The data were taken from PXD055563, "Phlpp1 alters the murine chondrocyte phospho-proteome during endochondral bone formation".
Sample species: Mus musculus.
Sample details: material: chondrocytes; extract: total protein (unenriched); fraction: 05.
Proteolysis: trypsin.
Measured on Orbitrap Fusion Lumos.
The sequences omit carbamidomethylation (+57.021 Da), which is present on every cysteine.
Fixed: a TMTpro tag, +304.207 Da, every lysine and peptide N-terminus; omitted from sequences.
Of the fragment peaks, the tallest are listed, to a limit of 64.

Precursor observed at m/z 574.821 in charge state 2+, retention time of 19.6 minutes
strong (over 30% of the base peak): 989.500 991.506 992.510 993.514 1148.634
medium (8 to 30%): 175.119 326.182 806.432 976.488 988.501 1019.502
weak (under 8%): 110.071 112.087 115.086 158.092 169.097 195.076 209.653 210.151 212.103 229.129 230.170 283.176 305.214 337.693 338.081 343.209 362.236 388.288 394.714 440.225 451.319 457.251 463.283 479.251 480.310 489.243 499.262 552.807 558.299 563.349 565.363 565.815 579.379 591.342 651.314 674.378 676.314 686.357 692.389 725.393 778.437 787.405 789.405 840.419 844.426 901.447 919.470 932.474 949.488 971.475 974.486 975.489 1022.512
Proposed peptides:
- GTQTNPAR (99%)
Elemental formula: C41[13C]7H82N14[15N]2O16; Calculated mass: 1147.6270 Da; Backbone bonds with an ion: 6 of 7; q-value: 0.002; Protein: Collagen alpha-1(XI) chain (Col11a1, Q61245); Measured neutral mass: 1147.627 Da; Specificity: one end was not made by the enzyme
Peak labels:
112.09	imm R-17
158.09	y1-17
175.12	y1
229.13	y4^2
305.21	cleaved tag
326.18	y3-17
343.21	y3
362.24	b1
440.23	y4-17
457.25	y4
463.28	b2
558.30	y5
563.35	a3
565.82	p-18^2
591.34	b3
674.38	b4-18
686.36	y6
692.39	b4
778.44	a5
787.41	y7
789.41	b5-17
806.43	b5
1148.63	p